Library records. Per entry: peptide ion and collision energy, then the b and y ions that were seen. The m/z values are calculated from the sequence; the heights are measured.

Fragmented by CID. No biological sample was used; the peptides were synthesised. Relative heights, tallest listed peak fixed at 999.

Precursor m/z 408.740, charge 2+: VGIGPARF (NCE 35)
157.097 <60> b2
166.086 <90> y1
245.642 <120> y4^2
270.181 <190> b3
322.187 <20> y2
326.200 <80> b7^2
327.203 <290> b4
330.695 <649> y6^2
359.206 <80> y7^2
393.224 <30> y3
490.277 <559> y4
495.293 <20> b6
547.299 <999> y5
651.394 <60> b7
660.383 <120> y6
717.404 <140> y7

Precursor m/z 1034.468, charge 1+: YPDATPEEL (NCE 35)
376.150 <60> b3
390.187 <20> y3
447.187 <60> b4
487.240 <999> y4
548.235 <809> b5
588.288 <240> y5
645.288 <20> b6
659.325 <70> y6
774.330 <240> b7
871.404 <140> y8
903.373 <529> b8

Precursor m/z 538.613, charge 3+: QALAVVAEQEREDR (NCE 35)
175.119 <27> y1
290.146 <54> y2
416.699 <54> y6^2
481.220 <54> y7^2
516.739 <297> y8^2
566.273 <999> y9^2
615.807 <405> y10^2
651.326 <297> y11^2
653.398 <81> b7
707.868 <351> y12^2

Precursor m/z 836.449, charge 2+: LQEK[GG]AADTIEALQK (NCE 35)
242.150 <40> b2
275.171 <70> y2
371.193 <100> b3
388.255 <170> y3
459.293 <340> y4
494.769 <10> y9^2
530.288 <10> y10^2
588.335 <310> y5
607.307 <20> b10^2
613.330 <300> b4
642.825 <50> b11^2
651.357 <150> y11^2
684.367 <340> b5
699.367 <40> b12^2
701.419 <180> y6
715.878 <380> y12^2
755.405 <310> b6
763.396 <60> b13^2
779.907 <999> y13^2
802.467 <519> y7
870.432 <250> b7
917.494 <539> y8
971.479 <130> b8
988.531 <839> y9
1059.568 <939> y10
1084.563 <200> b9
1213.606 <200> b10
1284.643 <140> b11
1301.706 <240> y11
1397.727 <200> b12
1430.749 <220> y12
1525.786 <80> b13

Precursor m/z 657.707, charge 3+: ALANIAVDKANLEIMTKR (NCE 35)
256.166 <20> b3
324.697 <20> y5^2
370.208 <60> b4
404.262 <40> y3
445.760 <20> y7^2
483.293 <90> b5
484.282 <30> b10^2
502.781 <20> y8^2
535.302 <130> y4
538.300 <40> y9^2
541.304 <20> b11^2
554.330 <20> b6
597.846 <30> b12^2
602.348 <70> y10^2
648.386 <70> y5
659.861 <10> y11^2
662.367 <10> b13^2
709.395 <170> y12^2
718.909 <10> b14^2
744.914 <839> y13^2
768.425 <20> b8
777.429 <80> y6
801.456 <200> y14^2
858.477 <460> y15^2
890.513 <30> y7
893.996 <999> y16^2
950.538 <10> y17^2
967.557 <10> b10
1004.556 <30> y8
1075.593 <30> y9
1081.600 <20> b11
1323.727 <10> b13

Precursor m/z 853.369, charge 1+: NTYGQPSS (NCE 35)
290.135 <80> y3
379.161 <100> b3
418.193 <80> y4
436.183 <120> b4
475.215 <40> y5
564.241 <999> b5
638.278 <190> y6
661.294 <40> b6
739.326 <20> y7
748.326 <80> b7